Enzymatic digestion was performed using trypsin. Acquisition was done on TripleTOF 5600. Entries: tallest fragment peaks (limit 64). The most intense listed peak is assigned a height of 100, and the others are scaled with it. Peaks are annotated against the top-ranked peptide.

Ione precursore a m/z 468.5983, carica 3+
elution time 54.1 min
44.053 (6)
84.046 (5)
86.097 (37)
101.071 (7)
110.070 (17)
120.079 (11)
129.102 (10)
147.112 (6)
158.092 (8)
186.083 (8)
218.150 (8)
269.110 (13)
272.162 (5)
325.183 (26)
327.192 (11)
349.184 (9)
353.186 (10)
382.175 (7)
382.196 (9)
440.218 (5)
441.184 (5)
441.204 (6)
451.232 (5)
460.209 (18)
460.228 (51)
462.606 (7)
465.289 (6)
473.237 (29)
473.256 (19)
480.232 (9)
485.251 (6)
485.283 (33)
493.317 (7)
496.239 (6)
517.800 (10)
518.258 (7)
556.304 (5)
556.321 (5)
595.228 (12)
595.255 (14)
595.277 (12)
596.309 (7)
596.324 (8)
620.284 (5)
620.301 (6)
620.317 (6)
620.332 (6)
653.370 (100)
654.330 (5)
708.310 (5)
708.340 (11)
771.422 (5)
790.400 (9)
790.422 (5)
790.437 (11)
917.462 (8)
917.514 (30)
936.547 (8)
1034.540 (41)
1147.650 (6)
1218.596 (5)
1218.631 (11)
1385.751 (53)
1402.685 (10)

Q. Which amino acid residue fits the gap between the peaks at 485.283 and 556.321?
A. Gap 71.038: alanine (A), residue mass 71.037.

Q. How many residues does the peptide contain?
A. Length: 13 residues.

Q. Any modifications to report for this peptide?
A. No, there is none to report.

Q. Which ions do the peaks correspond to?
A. y4 (485.283), y5 (556.321), y6 (653.370), y6(2+) (327.192), y7 (790.437), y9 (1034.540), y9(2+) (517.800), y10 (1147.650), y11 (1218.631), b2 (186.083), b9(2+) (460.228), b4-NH3 (353.186), b5-H2O (465.289), b6-H2O (596.324), b9-H2O(2+) (451.232), a1 (101.071), a2 (158.092), MH internal (269.110), IMH internal (382.196), immonium Q-NH3 (84.046), immonium L/I (86.097), immonium H (110.070)

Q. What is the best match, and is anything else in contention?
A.
- QGAIIMHPAPVNR 0.99

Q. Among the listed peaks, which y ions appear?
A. y4, y5, y6, y7, y9, y10 and y11.

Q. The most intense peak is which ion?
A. The peak at m/z 653.370 is assigned to y6, which represents the last 6 residues (PAPVNR), charge 1+.